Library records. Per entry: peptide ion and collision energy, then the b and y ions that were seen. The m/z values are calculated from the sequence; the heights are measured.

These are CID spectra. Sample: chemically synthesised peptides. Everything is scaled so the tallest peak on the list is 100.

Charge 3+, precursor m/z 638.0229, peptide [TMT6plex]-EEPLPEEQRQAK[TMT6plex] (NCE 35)
359.213;17% b1, 366.240;3% y4^2, 376.276;17% y1, 430.269;81% y5^2, 447.313;18% y2, 488.255;40% b2, 494.790;43% y6^2, 559.312;4% y7^2, 575.371;24% y3, 585.308;9% b3
607.838;31% y8^2, 664.380;4% y9^2, 669.349;16% b9^2, 698.392;42% b4, 712.907;100% y10^2, 733.378;3% b10^2, 768.896;17% b11^2, 777.428;27% y11^2, 795.445;2% b5, 859.531;3% y5
924.488;21% b6, 988.574;1% y6, 1053.530;29% b7, 1117.616;1% y7, 1181.589;2% b8, 1214.669;4% y8

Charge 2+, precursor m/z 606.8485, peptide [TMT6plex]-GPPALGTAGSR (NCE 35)
175.119;4% y1, 262.151;2% y2, 287.192;62% b1, 319.172;4% y3, 384.244;8% b2, 390.210;10% y4, 415.230;11% y9^2, 463.756;68% y10^2, 491.257;7% y5, 548.279;25% y6
552.334;55% b4, 661.363;16% y7, 665.418;45% b5, 722.440;23% b6, 732.400;10% y8, 823.488;30% b7, 829.453;36% y9, 894.525;33% b8, 926.505;100% y10, 951.546;17% b9
1038.578;26% b10

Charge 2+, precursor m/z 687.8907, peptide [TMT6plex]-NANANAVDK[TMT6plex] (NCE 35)
331.208;3% y4^2, 344.213;19% b1, 376.276;100% y1, 388.229;1% y5^2, 415.250;13% b2, 491.303;23% y2, 516.288;4% y8^2, 529.293;24% b3, 590.371;16% y3, 600.330;19% b4
661.408;19% y4, 714.373;16% b5, 775.451;18% y5, 785.410;23% b6, 846.488;13% y6, 884.479;22% b7, 960.531;21% y7, 999.506;99% b8, 1031.568;16% y8

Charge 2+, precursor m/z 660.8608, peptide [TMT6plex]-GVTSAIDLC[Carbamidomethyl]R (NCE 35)
287.192;5% b1, 335.150;2% y2, 386.260;8% b2, 448.234;76% y3, 487.308;5% b3, 563.261;3% y4, 574.340;5% b4, 645.377;15% b5, 676.345;2% y5, 747.382;3% y6
758.461;12% b6, 834.414;6% y7, 873.488;100% b7, 935.461;14% y8, 986.572;11% b8, 1034.530;3% y9, 1146.603;6% b9

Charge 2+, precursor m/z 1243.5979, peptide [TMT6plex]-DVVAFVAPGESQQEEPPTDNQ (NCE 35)
444.266;4% b2, 543.334;11% b3, 574.247;2% y5, 614.371;16% b4, 671.299;79% y6, 761.440;24% b5, 800.342;3% y7, 860.508;68% b6, 929.385;2% y8, 931.545;100% b7
1057.443;4% y9, 1085.619;1% b9, 1185.502;2% y10, 1214.662;9% b10, 1272.534;5% y11, 1301.694;2% b11, 1429.752;5% b12, 1555.651;78% y14, 1557.811;8% b13, 1626.688;49% y15
1686.854;8% b14, 1725.756;4% y16, 1815.896;68% b15, 1872.825;7% y17, 1943.862;4% y18

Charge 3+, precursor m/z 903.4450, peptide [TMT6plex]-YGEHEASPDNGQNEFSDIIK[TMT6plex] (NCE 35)
358.682;5% b4^2, 376.276;53% y1, 393.234;2% b1, 402.755;1% y5^2, 423.203;11% b5^2, 450.255;2% b2, 458.722;6% b6^2, 489.360;61% y2, 502.238;14% b7^2, 550.764;2% b8^2
579.298;14% b3, 602.444;41% y3, 608.278;22% b9^2, 661.861;2% y9^2, 665.299;15% b10^2, 690.372;2% y10^2, 693.810;8% b11^2, 716.357;20% b4, 717.471;44% y4, 747.393;7% y11^2
757.839;28% b12^2, 804.503;74% y5, 814.861;42% b13^2, 845.399;49% b5, 853.433;100% y13^2, 879.382;99% b14^2, 916.436;35% b6, 932.468;3% y15^2, 951.571;65% y6, 952.916;62% b15^2
996.432;17% b16^2, 1003.468;72% b7, 1053.946;92% b17^2, 1065.519;6% y17^2, 1080.614;18% y7, 1100.521;2% b8, 1110.488;78% b18^2, 1158.551;15% y19^2, 1167.030;52% b19^2, 1194.657;26% y8
1215.548;18% b9, 1322.715;3% y9, 1329.591;6% b10, 1379.737;9% y10, 1386.612;3% b11, 1493.780;6% y11, 1514.671;3% b12, 1705.859;2% y13, 1792.891;1% y14

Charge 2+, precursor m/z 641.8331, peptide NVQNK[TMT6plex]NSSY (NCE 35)
214.119;6% b2, 269.113;8% y2, 342.177;9% b3, 356.145;4% y3, 407.243;7% b5^2, 414.227;3% y5^2, 456.220;11% b4, 464.264;14% b6^2, 470.188;15% y4, 471.248;4% y6^2
507.780;33% b7^2, 535.277;100% y7^2, 551.296;69% b8^2, 584.812;14% y8^2, 813.478;43% b5, 827.446;14% y5, 927.521;12% b6, 941.489;38% y6, 1014.553;5% b7, 1069.548;21% y7